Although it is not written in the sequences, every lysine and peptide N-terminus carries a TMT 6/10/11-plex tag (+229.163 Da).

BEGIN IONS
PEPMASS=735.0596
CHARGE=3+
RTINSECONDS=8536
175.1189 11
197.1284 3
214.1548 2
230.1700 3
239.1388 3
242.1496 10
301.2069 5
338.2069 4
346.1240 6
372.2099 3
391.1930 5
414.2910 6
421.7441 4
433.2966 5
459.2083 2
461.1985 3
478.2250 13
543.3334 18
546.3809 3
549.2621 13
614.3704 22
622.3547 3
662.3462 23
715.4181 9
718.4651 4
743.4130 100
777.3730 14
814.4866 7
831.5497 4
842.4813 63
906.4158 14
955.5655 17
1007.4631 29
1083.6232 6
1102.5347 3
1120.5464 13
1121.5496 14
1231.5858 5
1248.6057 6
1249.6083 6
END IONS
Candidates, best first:
1) ALEAEVLQLTEDLASSER 0.99
Mods: only the fixed ones | Formula: C91[13C]4H160N23[15N]O35 | Monoisotopic mass: 2202.1582 Da | Precursor error: -0.6 ppm | Cleavages seen: 16 of 17 | Precursor neutral mass: 2202.157 Da | Order not shown by the fragments: S16-E17
Matched peaks:
y1+: 175.1189
int. LQ-CO: 214.1548
tag ion: 230.1700
int. LQ: 242.1496
b1+: 301.2069
int. TED: 346.1240
y3+: 391.1930
b2+: 414.2910
int. LTED: 459.2083
y4-NH3+: 461.1985
y4+: 478.2250
b3+: 543.3334
y5+: 549.2621
b4+: 614.3704
y6+: 662.3462
a5+: 715.4181
b5+: 743.4130
y7+: 777.3730
a6+: 814.4866
b6+: 842.4813
y8+: 906.4158
b7+: 955.5655
y9+: 1007.4631
b8+: 1083.6232
y10-H2O+: 1102.5347
y10+: 1120.5464
y10+ iso1: 1121.5496
y11-NH3+: 1231.5858
y11+: 1248.6057
y11+ iso1: 1249.6083

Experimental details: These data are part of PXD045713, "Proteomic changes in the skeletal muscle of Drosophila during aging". Biological source: Drosophila melanogaster. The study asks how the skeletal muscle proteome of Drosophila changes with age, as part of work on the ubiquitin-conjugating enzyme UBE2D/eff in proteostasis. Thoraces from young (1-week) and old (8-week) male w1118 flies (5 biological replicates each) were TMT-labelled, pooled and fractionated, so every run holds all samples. Sample details: run type: fraction series; strain: w1118; material: thorax (skeletal muscle), male; mixed conditions: age 1 week and 8 weeks; fraction: 9. Digestion enzyme: trypsin. Instrument: Orbitrap Fusion (fragmentation by HCD).